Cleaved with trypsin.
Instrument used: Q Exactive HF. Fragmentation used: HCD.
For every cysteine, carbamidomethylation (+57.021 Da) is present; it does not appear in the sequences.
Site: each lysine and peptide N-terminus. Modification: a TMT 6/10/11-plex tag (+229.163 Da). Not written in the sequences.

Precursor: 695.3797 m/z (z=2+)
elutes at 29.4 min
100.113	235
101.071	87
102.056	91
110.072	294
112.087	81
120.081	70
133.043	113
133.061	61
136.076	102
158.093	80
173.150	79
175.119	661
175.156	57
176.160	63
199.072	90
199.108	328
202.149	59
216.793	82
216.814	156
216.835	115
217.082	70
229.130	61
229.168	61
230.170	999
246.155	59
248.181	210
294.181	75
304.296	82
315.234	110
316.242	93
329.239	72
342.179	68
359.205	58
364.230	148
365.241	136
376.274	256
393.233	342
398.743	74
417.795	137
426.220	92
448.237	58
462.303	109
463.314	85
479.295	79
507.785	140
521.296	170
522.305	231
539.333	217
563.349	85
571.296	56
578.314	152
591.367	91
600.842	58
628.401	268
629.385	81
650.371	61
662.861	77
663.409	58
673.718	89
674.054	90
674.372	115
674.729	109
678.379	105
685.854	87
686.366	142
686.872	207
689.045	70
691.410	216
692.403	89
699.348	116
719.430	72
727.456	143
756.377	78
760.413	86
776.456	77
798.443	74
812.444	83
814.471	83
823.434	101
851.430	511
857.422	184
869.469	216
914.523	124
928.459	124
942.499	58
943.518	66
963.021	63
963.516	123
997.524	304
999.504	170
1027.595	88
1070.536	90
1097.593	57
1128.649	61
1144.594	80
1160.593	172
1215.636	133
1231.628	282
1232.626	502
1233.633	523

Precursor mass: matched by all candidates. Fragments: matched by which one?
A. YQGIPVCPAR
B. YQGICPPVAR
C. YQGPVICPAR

B, that is, YQGICPPVAR. Matching the b and y ions to the spectrum gives 12 for A, 14 for B and 10 for C.

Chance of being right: 99%
Fragment ions: 101.071 imm(Q), 112.087 imm(R-NH3), 133.043 imm(C(cam)), 136.076 imm(Y), 158.093 y1-NH3, 175.119 y1, 229.130 y2-NH3, 230.170 cleaved tag, 246.155 y2, 294.181 internal PPV, 365.241 a1, 393.233 b1, 521.296 b2, 522.305 y5-NH3, 539.333 y5, 578.314 b3, 674.372 b4-NH3, 686.366 parent-H2O^2, 686.872 parent-NH3^2, 691.410 b4, 699.348 y6, 812.444 y7, 823.434 a5, 851.430 b5, 869.469 y8, 997.524 y9, 1144.594 b8, 1215.636 b9